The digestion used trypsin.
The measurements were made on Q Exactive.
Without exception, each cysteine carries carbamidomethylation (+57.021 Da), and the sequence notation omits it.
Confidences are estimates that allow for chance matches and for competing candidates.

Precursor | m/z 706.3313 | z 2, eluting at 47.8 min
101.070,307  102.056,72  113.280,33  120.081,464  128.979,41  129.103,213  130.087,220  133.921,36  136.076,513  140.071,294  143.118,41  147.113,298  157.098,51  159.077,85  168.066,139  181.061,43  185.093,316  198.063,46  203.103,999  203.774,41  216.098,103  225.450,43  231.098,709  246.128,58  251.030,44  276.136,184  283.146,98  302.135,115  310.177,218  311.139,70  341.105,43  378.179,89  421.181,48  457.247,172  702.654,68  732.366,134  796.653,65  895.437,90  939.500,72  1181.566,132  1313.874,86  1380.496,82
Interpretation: TEASQYFQFYK
How sure: near certain
Molecular formula: C67H90N14O20 | Calculated monoisotopic mass: 1410.6456 Da | Precursor mass error: +1.7 ppm | Matched intensity: 74% | Source protein: Aminoglycoside phosphotransferase domain-containing protein (TPE_0528, S6A811) | Location: 142-152 | Measured neutral mass: 1410.648 Da
Annotated peaks:
mz,ion
101.07,Q immonium
102.06,E immonium
120.08,F immonium
129.10,y1-H2O
130.09,y1-NH3
136.08,Y immonium
147.11,y1
159.08,int(AS)
203.10,a2
216.10,int(SQ)
231.10,b2
276.14,int(FQ)
283.15,int(YF-CO)
302.14,b3
310.18,y2
311.14,int(YF)
457.25,y3
732.37,y5
895.44,y6
1181.57,y9